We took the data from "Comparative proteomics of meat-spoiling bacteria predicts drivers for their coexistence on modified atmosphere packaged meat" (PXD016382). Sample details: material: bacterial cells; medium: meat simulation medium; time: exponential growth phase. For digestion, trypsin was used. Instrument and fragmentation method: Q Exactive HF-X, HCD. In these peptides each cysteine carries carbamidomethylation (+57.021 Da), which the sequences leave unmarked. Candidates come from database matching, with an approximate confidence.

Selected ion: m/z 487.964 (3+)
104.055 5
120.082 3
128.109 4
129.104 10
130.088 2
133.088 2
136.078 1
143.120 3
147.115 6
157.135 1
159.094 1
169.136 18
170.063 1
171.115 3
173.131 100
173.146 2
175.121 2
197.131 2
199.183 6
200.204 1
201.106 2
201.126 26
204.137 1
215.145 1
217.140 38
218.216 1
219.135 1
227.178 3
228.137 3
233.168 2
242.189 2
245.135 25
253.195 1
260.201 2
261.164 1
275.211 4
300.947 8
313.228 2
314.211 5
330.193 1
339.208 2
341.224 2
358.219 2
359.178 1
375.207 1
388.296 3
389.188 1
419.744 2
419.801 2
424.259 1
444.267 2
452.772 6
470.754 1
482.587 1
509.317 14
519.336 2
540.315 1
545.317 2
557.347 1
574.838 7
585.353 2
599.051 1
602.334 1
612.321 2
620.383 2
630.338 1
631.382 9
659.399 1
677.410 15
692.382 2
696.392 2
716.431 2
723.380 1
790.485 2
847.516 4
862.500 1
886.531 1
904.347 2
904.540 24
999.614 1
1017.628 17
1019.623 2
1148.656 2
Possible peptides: {"SILMLGGIGTMLKK": "very high"}
Mods: none; Molecular formula: C65H120N16O17S2; Calculated mass: 1460.8459 Da; Bonds covered: 12 of 13; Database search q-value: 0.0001; Precursor neutral mass: 1460.870 Da
Annotated peaks: {"147.115": "y1", "275.211": "y2", "388.296": "y3", "519.336": "y4", "620.383": "y5", "677.410": "y6", "339.208": "y6++", "790.485": "y7", "847.516": "y8", "424.259": "y8++", "904.540": "y9", "452.772": "y9++", "1017.628": "y10", "509.317": "y10++", "1148.656": "y11", "574.838": "y11++", "631.382": "y12++", "201.126": "b2", "314.211": "b3", "129.104": "y1-H2O", "130.088": "y1-NH3", "659.399": "y6-H2O", "886.531": "y9-H2O", "444.267": "y9-NH3++", "999.614": "y10-H2O", "173.131": "a2", "143.120": "LG-CO internal", "171.115": "LG internal", "199.183": "IL-CO internal", "217.140": "LM-CO internal", "227.178": "IL internal", "228.137": "LGG internal", "242.189": "LK internal", "245.135": "LM internal", "341.224": "LGGI internal", "358.219": "ILM internal", "359.178": "MLGG internal", "104.055": "Imm-M"}